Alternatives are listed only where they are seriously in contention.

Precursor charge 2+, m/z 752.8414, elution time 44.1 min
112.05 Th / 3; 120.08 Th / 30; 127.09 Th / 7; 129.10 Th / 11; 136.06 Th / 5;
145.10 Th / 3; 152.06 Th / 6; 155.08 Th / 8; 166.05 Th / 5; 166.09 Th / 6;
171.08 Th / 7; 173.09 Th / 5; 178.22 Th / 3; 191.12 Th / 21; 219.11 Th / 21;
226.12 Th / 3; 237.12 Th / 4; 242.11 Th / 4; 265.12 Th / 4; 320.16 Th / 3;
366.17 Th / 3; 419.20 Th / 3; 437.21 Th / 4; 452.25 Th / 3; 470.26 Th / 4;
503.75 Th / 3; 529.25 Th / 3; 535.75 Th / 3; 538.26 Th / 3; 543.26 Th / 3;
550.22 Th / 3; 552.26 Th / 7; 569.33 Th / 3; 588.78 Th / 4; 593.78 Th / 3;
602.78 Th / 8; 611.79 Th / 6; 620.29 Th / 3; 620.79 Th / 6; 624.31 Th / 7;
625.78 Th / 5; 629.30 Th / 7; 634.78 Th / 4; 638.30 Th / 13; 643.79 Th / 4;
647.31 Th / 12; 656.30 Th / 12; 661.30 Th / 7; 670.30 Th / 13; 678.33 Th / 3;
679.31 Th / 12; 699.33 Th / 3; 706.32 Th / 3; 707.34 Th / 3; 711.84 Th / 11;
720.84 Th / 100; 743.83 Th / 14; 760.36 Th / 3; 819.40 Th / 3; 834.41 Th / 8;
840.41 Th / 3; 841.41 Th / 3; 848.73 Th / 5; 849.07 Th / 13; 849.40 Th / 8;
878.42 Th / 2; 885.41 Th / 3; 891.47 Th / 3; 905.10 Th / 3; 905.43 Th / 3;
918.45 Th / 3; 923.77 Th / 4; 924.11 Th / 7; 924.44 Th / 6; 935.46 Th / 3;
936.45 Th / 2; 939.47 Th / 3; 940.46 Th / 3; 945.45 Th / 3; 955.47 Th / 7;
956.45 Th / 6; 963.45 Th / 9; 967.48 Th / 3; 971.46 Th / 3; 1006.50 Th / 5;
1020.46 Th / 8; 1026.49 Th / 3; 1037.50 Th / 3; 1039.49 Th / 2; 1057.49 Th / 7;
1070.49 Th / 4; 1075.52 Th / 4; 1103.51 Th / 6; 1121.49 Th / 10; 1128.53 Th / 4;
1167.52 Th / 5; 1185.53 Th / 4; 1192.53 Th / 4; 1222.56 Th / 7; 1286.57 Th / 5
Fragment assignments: 120.08 imm(F) | 166.09 y1 | 191.12 a2 | 219.11 b2 | 237.12 y2 | 320.16 b3 | 503.75 y9-64^2 | 535.75 y9^2 | 550.22 b5 | 611.79 y11-64^2 | 625.78 b11-18^2 | 634.78 b11^2 | 643.79 y11^2 | 647.31 y12-64^2 | 661.30 b12-18^2 | 670.30 b12^2 | 678.33 a6 | 679.31 y12^2 | 706.32 b6 | 720.84 precursor-64^2 | 743.83 precursor-18^2 | 834.41 b7 | 891.47 y8-64 | 935.46 a8 | 945.45 b8-18 | 955.47 y8 | 963.45 b8 | 1006.50 y9-64 | 1070.49 y9 | 1103.51 b10-64 | 1167.52 b10 | 1185.53 y10 | 1222.56 y11-64 | 1286.57 y11
First choice: FATDDRKEGM(ox)TAF
ID confidence: 0.99
Other candidates: none close
Molecular formula: C64H97N17O23S | Calculated monoisotopic mass: 1503.6664 Da | Precursor error: +1.2 ppm | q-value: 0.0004 | Protein match: Enoyl-CoA hydratase, mitochondrial (ECHS1, P30084) | Residues: 267-279 | Protein's organism: Homo sapiens | Observed mass: 1503.668 Da | Stretches of unproven order: G9-M10

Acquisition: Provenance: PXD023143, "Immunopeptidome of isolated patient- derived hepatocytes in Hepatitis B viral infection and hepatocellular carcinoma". This one is from Homo sapiens. The samples were not digested with a protease. The spectra come from Orbitrap Fusion Lumos, and fragmentation was by HCD.